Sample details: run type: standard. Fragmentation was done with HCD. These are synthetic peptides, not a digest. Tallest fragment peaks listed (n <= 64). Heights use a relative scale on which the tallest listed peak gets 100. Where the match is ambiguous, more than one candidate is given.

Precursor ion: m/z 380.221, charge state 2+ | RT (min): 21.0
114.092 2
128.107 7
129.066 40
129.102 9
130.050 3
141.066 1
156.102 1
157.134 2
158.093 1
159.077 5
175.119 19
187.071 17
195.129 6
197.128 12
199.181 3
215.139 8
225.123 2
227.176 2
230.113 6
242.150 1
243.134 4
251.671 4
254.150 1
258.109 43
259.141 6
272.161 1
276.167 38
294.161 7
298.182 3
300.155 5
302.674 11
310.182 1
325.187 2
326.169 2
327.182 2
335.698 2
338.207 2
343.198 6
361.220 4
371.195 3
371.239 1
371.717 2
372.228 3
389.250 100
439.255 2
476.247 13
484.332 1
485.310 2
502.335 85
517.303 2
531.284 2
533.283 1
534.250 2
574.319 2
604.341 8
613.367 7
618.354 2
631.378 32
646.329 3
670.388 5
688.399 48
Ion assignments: {"y1 +R": 175.119, "y2 +T": 276.167, "y3 +L": 389.250, "y4 +I": 502.335, "y4++": 251.671, "y5 +E": 631.378, "y6 +G": 688.399, "b2 +AG": 129.066, "b3 +E": 258.109, "b4 +I": 371.195, "y1-NH3": 158.093, "y2-NH3": 259.141, "y3-H2O": 371.239, "y3-NH3": 372.228, "y4-NH3": 485.310, "y5-H2O": 613.367, "y6-H2O": 670.388, "y6-H2O++": 335.698, "a3": 230.113, "a4": 343.198, "int. GE-CO": 159.077, "int. GE": 187.071, "int. LT-H2O": 197.128, "int. IL-CO": 199.181, "int. LT": 215.139, "int. EI-H2O": 225.123, "int. IL": 227.176, "int. EI": 243.134, "int. GEI": 300.155}
ID: AGEILTR - almost certain
PTMs: none
Chemical formula: C32H58N10O11
Theoretical neutral mass: 758.4287 Da
Intensity explained: 82%
Neutral mass: 758.427 Da
Order not shown by the fragments: none